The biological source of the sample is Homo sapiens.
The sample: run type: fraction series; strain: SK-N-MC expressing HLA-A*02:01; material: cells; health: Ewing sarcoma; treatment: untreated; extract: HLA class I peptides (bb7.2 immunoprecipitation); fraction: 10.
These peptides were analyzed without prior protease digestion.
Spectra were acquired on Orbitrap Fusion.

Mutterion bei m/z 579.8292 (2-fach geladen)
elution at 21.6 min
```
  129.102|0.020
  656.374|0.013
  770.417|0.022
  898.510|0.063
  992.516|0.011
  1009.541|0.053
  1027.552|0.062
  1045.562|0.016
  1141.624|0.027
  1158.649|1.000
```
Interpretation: RLEKENKEL [99%]
PTMs: none; Chemical formula: C49H87N15O17; Error: +2.9 ppm; Backbone bonds with an ion: 4 of 8; From protein: Dynamin-like GTPase OPA1, mitochondrial (OPA1, O60313); Residues: 235-243; Measured neutral mass: 1157.644 Da
Fragment annotation: b5 at 656.374, b6 at 770.417, b7 at 898.510, b8-H2O at 1009.541, b8 at 1027.552, precursor at 1158.649